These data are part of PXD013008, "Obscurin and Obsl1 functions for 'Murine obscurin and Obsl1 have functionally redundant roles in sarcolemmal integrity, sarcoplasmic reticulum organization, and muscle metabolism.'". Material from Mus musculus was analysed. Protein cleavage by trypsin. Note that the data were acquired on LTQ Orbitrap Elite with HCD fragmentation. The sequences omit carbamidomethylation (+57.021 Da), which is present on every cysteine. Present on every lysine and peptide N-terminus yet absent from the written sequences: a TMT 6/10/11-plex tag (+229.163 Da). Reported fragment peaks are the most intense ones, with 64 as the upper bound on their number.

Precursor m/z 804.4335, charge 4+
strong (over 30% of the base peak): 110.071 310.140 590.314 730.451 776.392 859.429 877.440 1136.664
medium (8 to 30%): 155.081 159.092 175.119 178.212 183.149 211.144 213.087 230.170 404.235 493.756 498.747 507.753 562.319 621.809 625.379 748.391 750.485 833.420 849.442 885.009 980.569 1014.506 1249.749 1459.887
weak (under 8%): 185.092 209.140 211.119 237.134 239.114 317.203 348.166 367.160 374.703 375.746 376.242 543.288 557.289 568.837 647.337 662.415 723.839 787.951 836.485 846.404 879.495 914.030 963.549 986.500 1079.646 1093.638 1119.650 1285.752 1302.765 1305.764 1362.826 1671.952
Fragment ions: Imm-H (110.07) | b5 (877.44) | y11²⁺ (730.45) | b4 (776.39) | b5-H2O (859.43) | int PPD (310.14) | y8 (1136.66) | b3 (590.31) | cleaved tag (230.17) | b6²⁺ (507.75) | int PI-CO (183.15) | y11 (1459.89) | y9 (1249.75) | b2 (404.24) | y6 (980.57) | a3 (562.32) | int PI (211.14) | int PD (213.09) | b6-H2O²⁺ (498.75) | Imm-W (159.09) | y1 (175.12) | a5 (849.44) | b8²⁺ (621.81) | b6 (1014.51) | y14²⁺ (885.01) | y9²⁺ (625.38) | int GP (155.08) | y4 (750.49) | b7²⁺ (557.29) | int HV-CO (209.14) | int GPPD (367.16) | y13²⁺ (836.49) | b1 (317.20) | y4²⁺ (375.75) | y7 (1079.65) | y8-NH3 (1119.65) | b10²⁺ (723.84) | int TH-CO (211.12) | int HV (237.13) | y6-NH3 (963.55) | y8²⁺ (568.84) | a6 (986.50) | a2 (376.24) | y10 (1362.83) | y12²⁺ (787.95) | y13 (1671.95) | int TH (239.11) | y3-NH3 (662.42) | int PD-CO (185.09)
Candidate sequences:
* SSWWTHVEM[+15.9949]GPPDPILGVTEAFKR, probability 0.90
Chemical formula: C142[13C]8H226N34[15N]2O40S
Calculated mass: 3213.6687 Da
Precursor mass error: +11.3 ppm
Explained intensity: 86%
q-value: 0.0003
Source protein: Aspartate aminotransferase, mitochondrial (Got2, P05202)
Location: 30-53
Order not shown by the fragments: M9-G10, T19-E20, A21-K23